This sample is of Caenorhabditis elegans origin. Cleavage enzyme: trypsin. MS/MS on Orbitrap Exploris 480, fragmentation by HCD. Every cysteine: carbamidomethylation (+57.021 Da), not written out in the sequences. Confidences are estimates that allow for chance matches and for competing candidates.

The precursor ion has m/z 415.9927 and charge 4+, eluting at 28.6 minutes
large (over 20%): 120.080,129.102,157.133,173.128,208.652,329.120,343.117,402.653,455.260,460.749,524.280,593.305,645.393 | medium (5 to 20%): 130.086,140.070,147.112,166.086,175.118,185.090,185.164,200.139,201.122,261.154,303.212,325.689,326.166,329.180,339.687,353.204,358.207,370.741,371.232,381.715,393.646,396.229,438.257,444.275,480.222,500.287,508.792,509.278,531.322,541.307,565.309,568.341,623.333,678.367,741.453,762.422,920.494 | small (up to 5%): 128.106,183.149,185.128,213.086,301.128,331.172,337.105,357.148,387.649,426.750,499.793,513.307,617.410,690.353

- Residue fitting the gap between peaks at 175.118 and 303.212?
  The spacing comes out at 128.094. That corresponds to lysine (K), residue mass 128.095.

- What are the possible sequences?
  SSRPIHLEPLDLKR - secure

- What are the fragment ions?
  y1 175.12
y2 303.21
y3^2+ 208.65
y4 531.32
y6 741.45
y6^2+ 371.23
b3 331.17
b5 541.31
b6 678.37
b6^2+ 339.69
b7^2+ 396.23
b8 920.49
b8^2+ 460.75
b9^2+ 509.28
b11^2+ 623.33
y3-NH3^2+ 200.14
y4-H2O 513.31
y7-H2O^2+ 426.75
b5-NH3 524.28

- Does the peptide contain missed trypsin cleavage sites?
  Missed sites: 1, after K13.

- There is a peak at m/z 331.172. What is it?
  m/z 331.172: b3, the first 3 residues (SSR), charge 1+.